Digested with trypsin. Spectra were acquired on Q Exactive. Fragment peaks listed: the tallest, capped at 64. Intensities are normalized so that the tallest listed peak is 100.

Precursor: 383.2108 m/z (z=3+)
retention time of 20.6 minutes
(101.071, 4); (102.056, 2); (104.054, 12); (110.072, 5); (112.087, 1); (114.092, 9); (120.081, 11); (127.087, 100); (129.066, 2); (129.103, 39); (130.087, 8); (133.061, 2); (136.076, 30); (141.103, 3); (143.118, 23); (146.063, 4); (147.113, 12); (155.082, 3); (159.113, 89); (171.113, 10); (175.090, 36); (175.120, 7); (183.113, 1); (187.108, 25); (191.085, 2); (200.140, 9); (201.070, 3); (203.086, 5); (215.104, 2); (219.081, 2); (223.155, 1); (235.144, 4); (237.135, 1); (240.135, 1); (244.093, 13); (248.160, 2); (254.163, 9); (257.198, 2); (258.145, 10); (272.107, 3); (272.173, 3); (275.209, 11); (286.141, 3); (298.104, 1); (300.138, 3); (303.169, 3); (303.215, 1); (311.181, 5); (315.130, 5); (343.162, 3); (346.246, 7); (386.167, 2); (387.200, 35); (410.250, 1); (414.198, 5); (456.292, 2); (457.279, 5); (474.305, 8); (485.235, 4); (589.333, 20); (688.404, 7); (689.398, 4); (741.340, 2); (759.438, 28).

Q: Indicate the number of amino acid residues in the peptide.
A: 11 residues long.

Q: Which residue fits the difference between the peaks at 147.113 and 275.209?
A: The gap is 128.096, which matches lysine (K), residue mass 128.095.

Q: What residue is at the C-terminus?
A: That is lysine (K).

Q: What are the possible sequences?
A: AMSVAVDQAKK
Certainty: confident, 99%

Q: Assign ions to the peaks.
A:
* 147.113 = y1
* 275.209 = y2
* 346.246 = y3
* 474.305 = y4
* 589.333 = y5
* 688.404 = y6
* 759.438 = y7
* 203.086 = b2
* 129.103 = y1-H2O
* 130.087 = y1-NH3
* 257.198 = y2-H2O
* 456.292 = y4-H2O
* 457.279 = y4-NH3
* 272.107 = b3-H2O
* 175.090 = a2
* 240.135 = int(SVA-H2O)
* 258.145 = int(SVA)
* 286.141 = int(AVD)
* 315.130 = int(DQA)
* 343.162 = int(VDQ)
* 414.198 = int(AVDQ)
* 101.071 = Imm-Q
* 104.054 = Imm-M

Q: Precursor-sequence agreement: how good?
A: The mass error is +3.4 ppm, as the calculated m/z is 383.2095.

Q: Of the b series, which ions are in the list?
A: b2.